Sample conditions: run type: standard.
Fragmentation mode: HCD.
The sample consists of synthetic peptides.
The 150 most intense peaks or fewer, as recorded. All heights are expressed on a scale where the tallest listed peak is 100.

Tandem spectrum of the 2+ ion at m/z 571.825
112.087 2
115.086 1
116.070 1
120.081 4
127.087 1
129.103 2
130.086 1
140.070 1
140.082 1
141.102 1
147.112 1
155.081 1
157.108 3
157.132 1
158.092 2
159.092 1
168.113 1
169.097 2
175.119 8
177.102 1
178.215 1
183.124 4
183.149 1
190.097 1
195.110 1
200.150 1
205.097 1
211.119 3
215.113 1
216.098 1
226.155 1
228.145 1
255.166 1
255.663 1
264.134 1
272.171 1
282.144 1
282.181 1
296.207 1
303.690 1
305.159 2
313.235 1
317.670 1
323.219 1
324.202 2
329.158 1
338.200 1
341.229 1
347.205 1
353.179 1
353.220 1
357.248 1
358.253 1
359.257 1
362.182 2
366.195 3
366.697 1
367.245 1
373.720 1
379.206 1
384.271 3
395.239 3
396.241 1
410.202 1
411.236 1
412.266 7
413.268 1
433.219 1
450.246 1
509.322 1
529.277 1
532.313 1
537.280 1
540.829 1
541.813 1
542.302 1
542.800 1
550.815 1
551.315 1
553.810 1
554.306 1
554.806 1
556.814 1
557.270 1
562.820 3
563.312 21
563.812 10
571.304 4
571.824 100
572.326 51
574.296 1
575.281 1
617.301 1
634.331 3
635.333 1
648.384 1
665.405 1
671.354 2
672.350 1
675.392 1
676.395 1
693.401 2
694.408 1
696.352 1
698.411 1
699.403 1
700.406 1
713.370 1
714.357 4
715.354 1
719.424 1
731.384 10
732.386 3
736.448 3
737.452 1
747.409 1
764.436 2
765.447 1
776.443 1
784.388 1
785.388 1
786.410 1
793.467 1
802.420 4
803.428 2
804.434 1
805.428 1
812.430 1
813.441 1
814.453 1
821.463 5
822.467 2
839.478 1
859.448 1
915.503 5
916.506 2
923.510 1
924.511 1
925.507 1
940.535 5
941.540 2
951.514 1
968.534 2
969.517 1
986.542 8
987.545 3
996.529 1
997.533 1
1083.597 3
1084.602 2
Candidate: RALAPPSAGFR
Confidence in the match: confident
Lower-ranked matches: -
Modified residues: none
Chemical formula: C51H83N17O13
Theoretical neutral mass: 1141.6356 Da
Residues the ladder does not order: none
Assigned peaks: 112.087 -> imm. R-NH3; 120.081 -> imm. F; 141.102 -> internal-AP-CO; 157.108 -> y(1)-H2O; 158.092 -> y(1)-NH3; 169.097 -> internal-AP; 175.119 -> y(1); 177.102 -> internal-GF-CO; 200.150 -> a(2); 205.097 -> internal-GF; 211.119 -> b(2)-NH3; 216.098 -> internal-SAG; 228.145 -> b(2); 255.166 -> b(5) 2+; 264.134 -> internal-PPS-H2O; 282.144 -> internal-PPS; 282.181 -> internal-LAP; 303.690 -> b(6) 2+; 305.159 -> y(2)-NH3; 313.235 -> a(3); 317.670 -> y(6) 2+; 323.219 -> b(3)-H2O; 324.202 -> b(3)-NH3; 338.200 -> b(7)-H2O 2+; 341.229 -> b(3); 347.205 -> b(7) 2+; 353.220 -> internal-ALAP; 362.182 -> y(3)-NH3; 366.195 -> y(7) 2+; 366.697 -> y(7) 2+ iso1; 373.720 -> b(8)-H2O 2+; 379.206 -> y(3); 384.271 -> a(4); 395.239 -> b(4)-NH3; 396.241 -> b(4)-NH3 iso1; 410.202 -> internal-PPSAG; 411.236 -> b(9) 2+; 412.266 -> b(4); 413.268 -> b(4) iso1; 433.219 -> y(4)-NH3; 450.246 -> y(4); 509.322 -> b(5); 537.280 -> y(5); 557.270 -> internal-PPSAGF; 562.820 -> p-H2O 2+; 563.312 -> p-NH3 2+; 563.812 -> p-NH3 2+ iso1; 571.824 -> p 2+; 572.326 -> p 2+ iso1; 617.301 -> y(6)-NH3; 634.331 -> y(6); 635.333 -> y(6) iso1; 665.405 -> a(7); 675.392 -> b(7)-H2O; 676.395 -> b(7)-H2O iso1; 693.401 -> b(7); 694.408 -> b(7) iso1; 713.370 -> y(7)-H2O; 714.357 -> y(7)-NH3; 715.354 -> y(7)-NH3 iso1; 731.384 -> y(7); 732.386 -> y(7) iso1; 736.448 -> a(8); 737.452 -> a(8) iso1; 747.409 -> b(8)-NH3; 764.436 -> b(8); 785.388 -> y(8)-NH3; 793.467 -> a(9); 802.420 -> y(8); 803.428 -> y(8) iso1; 804.434 -> y(8) iso2; 821.463 -> b(9); 822.467 -> b(9) iso1; 915.503 -> y(9); 916.506 -> y(9) iso1; 940.535 -> a(10); 941.540 -> a(10) iso1; 951.514 -> b(10)-NH3; 968.534 -> b(10); 969.517 -> y(10)-NH3; 986.542 -> y(10); 987.545 -> y(10) iso1